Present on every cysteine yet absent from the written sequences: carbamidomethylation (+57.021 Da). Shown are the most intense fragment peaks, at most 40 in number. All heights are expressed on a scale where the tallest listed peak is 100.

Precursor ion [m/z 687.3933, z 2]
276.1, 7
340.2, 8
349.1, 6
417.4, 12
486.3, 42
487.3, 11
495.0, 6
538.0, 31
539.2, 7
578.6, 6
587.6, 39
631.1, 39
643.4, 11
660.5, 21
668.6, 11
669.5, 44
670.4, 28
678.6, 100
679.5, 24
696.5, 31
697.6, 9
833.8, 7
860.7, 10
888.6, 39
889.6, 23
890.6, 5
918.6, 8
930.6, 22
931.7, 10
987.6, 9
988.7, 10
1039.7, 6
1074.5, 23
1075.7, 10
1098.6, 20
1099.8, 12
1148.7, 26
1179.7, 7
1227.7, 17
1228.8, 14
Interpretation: LSVSGPHPLPIEK
Chance of being right: 0.99
Lower-ranked matches: nothing close
Modified residues: none
Elemental formula: C63H104N16O18
Cleavages seen: 10 of 12
Source protein: DENN domain-containing protein 4C (DENND4C, Q5VZ89)
Species: Homo sapiens
Residues whose order the peaks leave open: P8-L9, P10-I11
Fragment matches: y(2)+ (276.1), y(6)++ (349.1), y(7)++ (417.4), y(4)+ (486.3), y(4)+ M+1 (487.3), y(10)++ (538.0), y(11)-H2O++ (578.6), y(11)++ (587.6), y(12)++ (631.1), b(7)-H2O+ (660.5), precursor-H2O++ (678.6), y(6)+ (696.5), y(6)+ M+1 (697.6), b(9)+ (888.6), b(9)+ M+1 (889.6), y(8)+ (930.6), y(8)+ M+1 (931.7), y(9)+ (987.6), y(10)+ (1074.5), b(11)+ (1098.6), b(11)+ M+1 (1099.8), b(12)+ (1227.7), b(12)+ M+1 (1228.8)

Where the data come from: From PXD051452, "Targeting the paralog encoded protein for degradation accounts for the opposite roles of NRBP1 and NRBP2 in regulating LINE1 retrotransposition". Origin (species): Homo sapiens. Sample details: strain: MCF-7; material: cells; extract: immunoprecipitate, in-gel trypsin digest. Peptides were generated by digestion with trypsin. Fragment tolerance: 0.5 m/z.